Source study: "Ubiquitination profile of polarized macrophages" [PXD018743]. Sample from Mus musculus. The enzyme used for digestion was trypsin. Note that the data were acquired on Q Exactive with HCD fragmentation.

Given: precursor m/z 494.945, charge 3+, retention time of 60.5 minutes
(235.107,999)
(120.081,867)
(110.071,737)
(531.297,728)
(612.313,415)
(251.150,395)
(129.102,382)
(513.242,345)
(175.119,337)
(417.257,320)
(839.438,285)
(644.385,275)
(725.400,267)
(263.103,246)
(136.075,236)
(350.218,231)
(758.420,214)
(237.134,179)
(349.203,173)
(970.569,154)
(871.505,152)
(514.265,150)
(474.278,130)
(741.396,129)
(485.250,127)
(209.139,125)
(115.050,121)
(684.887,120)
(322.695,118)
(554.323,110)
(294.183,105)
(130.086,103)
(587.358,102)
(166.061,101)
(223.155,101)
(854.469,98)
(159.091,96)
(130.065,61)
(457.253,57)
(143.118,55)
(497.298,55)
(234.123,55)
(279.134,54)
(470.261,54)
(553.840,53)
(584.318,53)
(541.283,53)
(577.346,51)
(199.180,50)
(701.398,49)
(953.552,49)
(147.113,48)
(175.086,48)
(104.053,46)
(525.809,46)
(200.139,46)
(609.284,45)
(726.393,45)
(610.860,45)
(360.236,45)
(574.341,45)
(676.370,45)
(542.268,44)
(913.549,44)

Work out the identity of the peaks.
110.07 immonium H | 120.08 immonium F | 175.12 y1 | 209.14 internal HV-28 | 223.16 internal LH-28 | 235.11 a2 | 237.13 internal HV | 251.15 internal LH | 263.10 b2 | 322.70 y4^2 | 350.22 internal LHV | 417.26 y2 | 485.25 a4 | 513.24 b4 | 514.27 y3-17 | 531.30 y3 | 554.32 y8^2 | 584.32 a5 | 610.86 y9^2 | 612.31 b5 | 644.39 y4 | 725.40 b6 | 741.40 y5-17 | 758.42 y5 | 839.44 b7 | 854.47 y6-17 | 871.51 y6 | 953.55 y7-17 | 970.57 y7

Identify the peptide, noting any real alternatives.
DFLHVLNLNK(gg)R, 0.99

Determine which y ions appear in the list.
y1, y2, y3, y4, y5, y6, y7, y8 and y9.

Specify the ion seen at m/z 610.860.
The peak at m/z 610.860 comes from y9^2, that is, the last 9 residues (LHVLNLNKR), charge 2+.

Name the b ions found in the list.
b2, b4, b5, b6 and b7.

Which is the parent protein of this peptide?
Nuclear prelamin A recognition factor (Narf, Q9CYQ7), residues 81 to 91.